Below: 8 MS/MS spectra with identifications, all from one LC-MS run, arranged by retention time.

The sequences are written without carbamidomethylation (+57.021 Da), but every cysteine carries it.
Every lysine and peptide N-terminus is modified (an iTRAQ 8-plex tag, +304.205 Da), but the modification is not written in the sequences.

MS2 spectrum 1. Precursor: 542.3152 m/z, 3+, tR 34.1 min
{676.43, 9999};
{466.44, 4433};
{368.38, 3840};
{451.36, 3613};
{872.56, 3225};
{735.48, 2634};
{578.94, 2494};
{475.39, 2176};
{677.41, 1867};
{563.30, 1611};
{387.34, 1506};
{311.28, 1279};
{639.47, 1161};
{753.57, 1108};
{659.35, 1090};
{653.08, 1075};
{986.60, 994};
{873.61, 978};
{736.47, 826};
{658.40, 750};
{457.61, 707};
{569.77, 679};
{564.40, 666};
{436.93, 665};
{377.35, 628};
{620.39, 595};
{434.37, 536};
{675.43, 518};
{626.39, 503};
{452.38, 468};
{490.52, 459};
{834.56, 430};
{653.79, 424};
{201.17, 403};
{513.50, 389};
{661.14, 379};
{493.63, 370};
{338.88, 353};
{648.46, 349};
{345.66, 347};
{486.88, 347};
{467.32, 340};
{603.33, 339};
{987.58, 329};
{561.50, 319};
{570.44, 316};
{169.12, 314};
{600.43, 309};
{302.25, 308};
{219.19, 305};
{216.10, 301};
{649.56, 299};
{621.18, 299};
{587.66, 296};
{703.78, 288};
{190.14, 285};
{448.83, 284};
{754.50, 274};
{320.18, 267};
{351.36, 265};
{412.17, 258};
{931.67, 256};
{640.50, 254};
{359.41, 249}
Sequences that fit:
1. EELPVNTSK [confident, 99%]
Explained intensity: 76% | From protein: Protein LYRIC (Mtdh, Q9Z1W6) | Protein positions: 470-478
Identified fragments:
* 451.36 = y1
* 639.47 = y3
* 753.57 = y4
* 377.35 = y4++
* 475.39 = y6++
* 563.30 = b2
* 676.43 = b3
* 387.34 = b4++
* 872.56 = b5
* 436.93 = b5++
* 986.60 = b6
* 735.48 = y4-H2O
* 368.38 = y4-H2O++
* 834.56 = y5-H2O
* 466.44 = y6-H2O++
* 658.40 = b3-H2O
* 659.35 = b3-NH3
* 578.94 = b8-H2O++
* 648.46 = a3
* 452.38 = y1 iso1
* 564.40 = b2 iso1
* 640.50 = y3 iso1
* 677.41 = b3 iso1
* 736.47 = y4-H2O iso1
* 754.50 = y4 iso1
* 873.61 = b5 iso1
* 987.58 = b6 iso1

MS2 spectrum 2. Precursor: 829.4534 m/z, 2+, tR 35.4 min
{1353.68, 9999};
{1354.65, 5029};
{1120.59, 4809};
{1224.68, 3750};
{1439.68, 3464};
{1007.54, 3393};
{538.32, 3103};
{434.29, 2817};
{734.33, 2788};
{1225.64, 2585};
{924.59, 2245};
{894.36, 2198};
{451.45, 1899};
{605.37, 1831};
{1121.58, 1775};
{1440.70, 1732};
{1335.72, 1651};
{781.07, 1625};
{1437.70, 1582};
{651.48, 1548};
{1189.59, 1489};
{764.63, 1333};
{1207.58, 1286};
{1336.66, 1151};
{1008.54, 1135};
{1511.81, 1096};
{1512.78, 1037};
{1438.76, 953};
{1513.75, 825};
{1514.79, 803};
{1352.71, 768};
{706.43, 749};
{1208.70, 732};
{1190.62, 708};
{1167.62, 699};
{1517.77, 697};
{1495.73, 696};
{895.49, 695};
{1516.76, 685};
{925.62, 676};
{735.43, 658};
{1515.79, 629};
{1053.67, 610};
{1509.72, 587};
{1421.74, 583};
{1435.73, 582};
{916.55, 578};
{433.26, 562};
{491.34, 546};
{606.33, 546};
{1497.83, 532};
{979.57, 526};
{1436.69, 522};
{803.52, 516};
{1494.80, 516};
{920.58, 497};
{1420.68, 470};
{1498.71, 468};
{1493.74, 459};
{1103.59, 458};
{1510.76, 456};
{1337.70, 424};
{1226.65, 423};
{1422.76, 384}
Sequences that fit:
1. EGNECLLSK [confident, 99%]
Explained intensity: 52% | From protein: Dual E2 ubiquitin-conjugating enzyme/E3 ubiquitin-protein ligase BIRC6 (Birc6, A0A0G2JZ53) | Protein positions: 1446-1454
Identified fragments:
* 451.45 = y1
* 538.32 = y2
* 651.48 = y3
* 764.63 = y4
* 924.59 = y5
* 1053.67 = y6
* 1167.62 = y7
* 1224.68 = y8
* 434.29 = b1
* 491.34 = b2
* 605.37 = b3
* 734.33 = b4
* 894.36 = b5
* 1007.54 = b6
* 1120.59 = b7
* 1207.58 = b8
* 433.26 = y1-H2O
* 1103.59 = b7-NH3
* 1189.59 = b8-H2O
* 706.43 = a4
* 979.57 = a6
* 606.33 = b3 iso1
* 735.43 = b4 iso1
* 895.49 = b5 iso1
* 925.62 = y5 iso1
* 1008.54 = b6 iso1
* 1121.58 = b7 iso1
* 1208.70 = b8 iso1
* 1225.64 = y8 iso1

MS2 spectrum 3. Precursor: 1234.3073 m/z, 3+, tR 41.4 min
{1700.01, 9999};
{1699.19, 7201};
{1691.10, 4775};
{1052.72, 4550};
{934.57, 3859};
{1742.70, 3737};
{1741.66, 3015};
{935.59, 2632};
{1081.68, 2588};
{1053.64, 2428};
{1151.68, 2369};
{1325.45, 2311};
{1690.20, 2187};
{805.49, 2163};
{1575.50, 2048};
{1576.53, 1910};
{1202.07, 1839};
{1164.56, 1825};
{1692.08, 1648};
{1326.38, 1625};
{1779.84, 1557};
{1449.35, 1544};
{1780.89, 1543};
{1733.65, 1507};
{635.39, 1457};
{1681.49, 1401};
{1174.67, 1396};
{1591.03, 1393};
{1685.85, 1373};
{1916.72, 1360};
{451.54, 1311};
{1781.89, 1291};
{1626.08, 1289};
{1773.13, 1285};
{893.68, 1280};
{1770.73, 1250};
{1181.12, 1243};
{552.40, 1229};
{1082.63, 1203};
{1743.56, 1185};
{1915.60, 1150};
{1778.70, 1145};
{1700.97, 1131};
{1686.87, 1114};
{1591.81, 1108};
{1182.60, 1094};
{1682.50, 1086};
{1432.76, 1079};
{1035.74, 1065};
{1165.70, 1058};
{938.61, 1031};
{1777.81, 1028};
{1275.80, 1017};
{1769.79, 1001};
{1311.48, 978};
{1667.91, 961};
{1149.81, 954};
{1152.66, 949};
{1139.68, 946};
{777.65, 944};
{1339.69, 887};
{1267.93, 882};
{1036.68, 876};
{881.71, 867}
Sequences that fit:
1. SENGLEFTSSGSANTETTKVNGSLETK [confident, 99%]
Explained intensity: 33% | From protein: Non-selective voltage-gated ion channel VDAC1 (Vdac1, Q9Z2L0) | Protein positions: 35-61
Identified fragments:
* 451.54 = y1
* 552.40 = y2
* 881.71 = y5
* 938.61 = y6
* 1052.72 = y7
* 1151.68 = y8
* 1591.03 = y25++
* 635.39 = b3
* 805.49 = b5
* 934.57 = b6
* 1081.68 = b7
* 1182.60 = b8
* 1685.85 = b14
* 1275.80 = b19++
* 1325.45 = b20++
* 1575.50 = b25++
* 1626.08 = b26++
* 1339.69 = b10-NH3
* 935.59 = b6 iso1
* 1082.63 = b7 iso1
* 1152.66 = y8 iso1
* 1686.87 = b14 iso1

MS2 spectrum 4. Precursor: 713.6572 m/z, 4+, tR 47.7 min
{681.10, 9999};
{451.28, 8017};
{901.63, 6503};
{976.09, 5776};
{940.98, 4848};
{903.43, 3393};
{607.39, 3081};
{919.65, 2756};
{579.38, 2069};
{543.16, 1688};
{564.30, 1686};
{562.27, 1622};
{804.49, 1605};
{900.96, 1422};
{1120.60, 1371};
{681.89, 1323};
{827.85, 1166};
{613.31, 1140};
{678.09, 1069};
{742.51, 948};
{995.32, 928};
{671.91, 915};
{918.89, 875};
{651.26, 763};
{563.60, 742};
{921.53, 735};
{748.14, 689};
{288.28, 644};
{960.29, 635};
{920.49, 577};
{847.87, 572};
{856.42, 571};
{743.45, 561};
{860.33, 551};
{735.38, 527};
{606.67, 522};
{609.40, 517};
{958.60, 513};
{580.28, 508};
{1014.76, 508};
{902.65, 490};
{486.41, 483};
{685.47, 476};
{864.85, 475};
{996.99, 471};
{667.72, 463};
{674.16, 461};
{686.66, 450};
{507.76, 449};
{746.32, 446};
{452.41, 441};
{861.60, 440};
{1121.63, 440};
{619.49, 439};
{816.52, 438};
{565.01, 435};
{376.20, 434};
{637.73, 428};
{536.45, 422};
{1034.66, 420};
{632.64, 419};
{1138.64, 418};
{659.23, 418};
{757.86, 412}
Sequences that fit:
1. RLDPDAIPSPQLTELPPQQK [confident, 99%]
Explained intensity: 43% | From protein: SEC24 homolog C, COPII coat complex component (Sec24c, A0A0G2K626) | Protein positions: 321-340
Identified fragments:
* 451.28 = y1
* 579.38 = y2
* 804.49 = y4
* 901.63 = y5
* 1014.76 = y6
* 940.98 = y14++
* 543.16 = b7++
* 919.65 = b14++
* 562.27 = y2-NH3
* 976.09 = y15++ or b15++
* 452.41 = y1 iso1
* 580.28 = y2 iso1
* 902.65 = y5 iso1

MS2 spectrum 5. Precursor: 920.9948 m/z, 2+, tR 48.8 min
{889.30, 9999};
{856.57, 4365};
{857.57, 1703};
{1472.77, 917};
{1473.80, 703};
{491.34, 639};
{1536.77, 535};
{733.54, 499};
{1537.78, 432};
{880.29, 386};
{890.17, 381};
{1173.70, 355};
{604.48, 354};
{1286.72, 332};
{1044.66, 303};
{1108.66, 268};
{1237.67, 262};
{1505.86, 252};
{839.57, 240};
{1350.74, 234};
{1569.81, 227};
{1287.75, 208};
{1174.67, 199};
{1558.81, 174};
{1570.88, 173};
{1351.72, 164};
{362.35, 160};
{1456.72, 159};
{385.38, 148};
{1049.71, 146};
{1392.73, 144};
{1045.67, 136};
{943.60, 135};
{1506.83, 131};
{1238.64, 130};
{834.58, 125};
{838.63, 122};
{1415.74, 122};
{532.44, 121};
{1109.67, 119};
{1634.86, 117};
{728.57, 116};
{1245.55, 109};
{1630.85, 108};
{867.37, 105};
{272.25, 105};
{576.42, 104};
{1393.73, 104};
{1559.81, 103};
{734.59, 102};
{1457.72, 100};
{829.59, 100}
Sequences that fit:
1. GEIETSQM(ox)LFIPR [probable, 90%]
Explained intensity: 12% | From protein: A-kinase anchor protein SPHKAP (Sphkap, P0C6C0) | Protein positions: 328-340
Identified fragments:
* 272.25 = y2
* 1108.66 = y9
* 1237.67 = y10
* 1350.74 = y11
* 491.34 = b2
* 604.48 = b3
* 733.54 = b4
* 1569.81 = b11
* 576.42 = a3
* 734.59 = b4 iso1
* 1109.67 = y9 iso1
* 1238.64 = y10 iso1
* 1351.72 = y11 iso1
* 1570.88 = b11 iso1

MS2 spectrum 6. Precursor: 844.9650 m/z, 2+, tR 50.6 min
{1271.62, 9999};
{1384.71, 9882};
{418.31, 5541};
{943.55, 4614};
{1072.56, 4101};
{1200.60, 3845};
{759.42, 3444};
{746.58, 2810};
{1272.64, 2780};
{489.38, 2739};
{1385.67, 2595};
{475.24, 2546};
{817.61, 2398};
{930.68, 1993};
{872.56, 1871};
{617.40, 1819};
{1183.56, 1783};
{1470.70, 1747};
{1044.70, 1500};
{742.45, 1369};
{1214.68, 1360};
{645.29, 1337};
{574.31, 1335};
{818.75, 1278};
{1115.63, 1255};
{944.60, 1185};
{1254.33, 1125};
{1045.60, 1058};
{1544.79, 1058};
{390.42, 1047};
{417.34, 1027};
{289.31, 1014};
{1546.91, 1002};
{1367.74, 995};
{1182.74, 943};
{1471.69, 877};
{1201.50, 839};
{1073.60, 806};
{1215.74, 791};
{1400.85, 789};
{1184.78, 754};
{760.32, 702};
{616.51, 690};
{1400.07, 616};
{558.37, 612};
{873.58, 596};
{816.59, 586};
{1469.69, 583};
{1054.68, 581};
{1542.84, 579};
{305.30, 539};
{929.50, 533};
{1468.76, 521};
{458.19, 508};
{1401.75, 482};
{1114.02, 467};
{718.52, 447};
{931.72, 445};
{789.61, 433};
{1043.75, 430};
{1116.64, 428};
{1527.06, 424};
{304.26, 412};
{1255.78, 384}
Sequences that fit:
1. LAQEAINAVGEGGR [confident, 99%]
Explained intensity: 72%
Identified fragments:
* 289.31 = y3
* 475.24 = y5
* 574.31 = y6
* 645.29 = y7
* 759.42 = y8
* 872.56 = y9
* 943.55 = y10
* 1072.56 = y11
* 1200.60 = y12
* 1271.62 = y13
* 489.38 = b2
* 617.40 = b3
* 746.58 = b4
* 817.61 = b5
* 930.68 = b6
* 1044.70 = b7
* 1115.63 = b8
* 1214.68 = b9
* 1400.85 = b11
* 458.19 = y5-NH3
* 742.45 = y8-NH3
* 1054.68 = y11-H2O
* 1183.56 = y12-NH3
* 390.42 = a1
* 718.52 = a4
* 789.61 = a5
* 418.31 = b1 or y4
* 760.32 = y8 iso1
* 818.75 = b5 iso1
* 873.58 = y9 iso1
* 931.72 = b6 iso1
* 944.60 = y10 iso1
* 1045.60 = b7 iso1
* 1073.60 = y11 iso1
* 1116.64 = b8 iso1
* 1201.50 = y12 iso1
* 1215.74 = b9 iso1
* 1272.64 = y13 iso1
* 1401.75 = b11 iso1

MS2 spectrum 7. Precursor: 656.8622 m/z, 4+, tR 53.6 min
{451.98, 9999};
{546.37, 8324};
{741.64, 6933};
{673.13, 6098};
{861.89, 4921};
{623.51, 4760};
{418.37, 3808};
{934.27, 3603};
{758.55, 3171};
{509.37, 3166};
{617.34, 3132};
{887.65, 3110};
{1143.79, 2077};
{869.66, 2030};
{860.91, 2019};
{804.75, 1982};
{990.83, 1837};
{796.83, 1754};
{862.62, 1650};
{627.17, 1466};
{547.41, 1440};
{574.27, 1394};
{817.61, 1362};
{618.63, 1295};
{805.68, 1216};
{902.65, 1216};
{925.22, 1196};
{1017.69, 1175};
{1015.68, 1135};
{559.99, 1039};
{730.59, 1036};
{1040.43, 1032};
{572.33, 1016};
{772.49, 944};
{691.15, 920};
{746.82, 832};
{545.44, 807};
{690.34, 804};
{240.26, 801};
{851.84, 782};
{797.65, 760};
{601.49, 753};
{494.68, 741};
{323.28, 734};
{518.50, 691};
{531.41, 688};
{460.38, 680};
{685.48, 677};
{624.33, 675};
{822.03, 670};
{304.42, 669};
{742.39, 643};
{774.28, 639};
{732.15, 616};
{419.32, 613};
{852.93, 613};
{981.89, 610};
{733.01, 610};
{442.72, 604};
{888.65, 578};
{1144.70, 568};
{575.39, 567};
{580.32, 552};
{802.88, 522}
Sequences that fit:
1. LQVLEQQHVIDDLSLERER [confident, 99%]
Explained intensity: 73% | From protein: Janus kinase and microtubule-interacting protein 1 (Jakmip1, Q3SWS9) | Protein positions: 400-418
Identified fragments:
* 460.38 = y3
* 902.65 = y7
* 451.98 = y7++
* 1017.69 = y8
* 509.37 = y8++
* 623.51 = y10++
* 673.13 = y11++
* 741.64 = y12++
* 934.27 = y15++
* 990.83 = y16++
* 1040.43 = y17++
* 418.37 = b1
* 546.37 = b2
* 758.55 = b4
* 887.65 = b5
* 1015.68 = b6
* 1143.79 = b7
* 690.34 = b9++
* 746.82 = b10++
* 804.75 = b11++
* 861.89 = b12++
* 817.61 = b18+++
* 572.33 = y4-NH3
* 685.48 = y5-NH3
* 772.49 = y6-NH3
* 925.22 = y15-H2O++
* 518.50 = a2
* 730.59 = a4 or y18-H2O+++
* 869.66 = y14++ or b5-H2O
* 419.32 = b1 iso1
* 547.41 = b2 iso1
* 888.65 = b5 iso1
* 1144.70 = b7 iso1

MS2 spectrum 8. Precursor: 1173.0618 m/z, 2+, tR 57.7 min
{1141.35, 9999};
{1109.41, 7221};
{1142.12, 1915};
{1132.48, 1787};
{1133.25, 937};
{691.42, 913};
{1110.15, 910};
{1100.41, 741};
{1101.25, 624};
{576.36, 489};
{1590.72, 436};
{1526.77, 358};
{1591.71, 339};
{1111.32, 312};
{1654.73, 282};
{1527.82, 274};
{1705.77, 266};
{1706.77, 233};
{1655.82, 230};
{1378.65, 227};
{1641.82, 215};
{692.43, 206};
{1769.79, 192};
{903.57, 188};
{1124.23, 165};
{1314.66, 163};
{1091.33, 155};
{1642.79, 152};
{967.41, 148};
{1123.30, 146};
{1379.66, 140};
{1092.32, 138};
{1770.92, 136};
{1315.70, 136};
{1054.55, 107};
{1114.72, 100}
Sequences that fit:
1. RDDM(ox)ESLGYVLM(ox)YFNR [probable, 90%]
Explained intensity: 9% | From protein: Casein kinase I isoform alpha (Csnk1a1, P97633) | Protein positions: 201-216
Identified fragments:
* 1378.65 = y11
* 1654.73 = y13
* 576.36 = b2
* 691.42 = b3
* 967.41 = b5
* 692.43 = b3 iso1
* 1379.66 = y11 iso1
* 1655.82 = y13 iso1

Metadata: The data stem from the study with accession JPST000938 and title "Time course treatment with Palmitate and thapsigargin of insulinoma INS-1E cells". The sample was taken from Rattus rattus. Experimental condition: material: INS-1E insulinoma cells; strain: INS-1E. The digest was prepared with trypsin. How were the spectra acquired? On LTQ Orbitrap Velos, using CID. Low-resolution MS/MS; allow 0.5 m/z on fragment masses.